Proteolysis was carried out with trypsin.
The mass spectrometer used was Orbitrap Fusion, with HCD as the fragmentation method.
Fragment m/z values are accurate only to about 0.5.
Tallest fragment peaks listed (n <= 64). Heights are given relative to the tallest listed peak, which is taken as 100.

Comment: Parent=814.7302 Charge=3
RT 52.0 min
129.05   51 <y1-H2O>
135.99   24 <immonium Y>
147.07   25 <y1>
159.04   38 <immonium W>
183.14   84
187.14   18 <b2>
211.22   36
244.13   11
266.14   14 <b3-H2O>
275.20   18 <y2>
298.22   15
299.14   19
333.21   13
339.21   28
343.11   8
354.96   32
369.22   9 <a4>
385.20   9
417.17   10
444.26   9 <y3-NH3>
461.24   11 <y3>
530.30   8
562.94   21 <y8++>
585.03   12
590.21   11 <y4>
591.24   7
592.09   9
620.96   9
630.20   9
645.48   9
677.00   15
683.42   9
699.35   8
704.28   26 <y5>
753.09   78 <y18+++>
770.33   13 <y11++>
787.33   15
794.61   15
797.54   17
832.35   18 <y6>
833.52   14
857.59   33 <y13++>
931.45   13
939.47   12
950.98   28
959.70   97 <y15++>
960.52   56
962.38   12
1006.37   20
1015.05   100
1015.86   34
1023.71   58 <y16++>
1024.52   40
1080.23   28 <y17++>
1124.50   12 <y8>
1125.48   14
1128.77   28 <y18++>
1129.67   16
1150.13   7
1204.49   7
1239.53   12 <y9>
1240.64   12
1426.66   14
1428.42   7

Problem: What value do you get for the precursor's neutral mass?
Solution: Result 2441.169 Da; calc: (m/z − 1.00728) × 3.

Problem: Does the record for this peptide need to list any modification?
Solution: No.

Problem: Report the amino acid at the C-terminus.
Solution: K, lysine.

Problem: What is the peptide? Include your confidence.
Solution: VSPIQGFSSNWDYEKNEWKK 0.99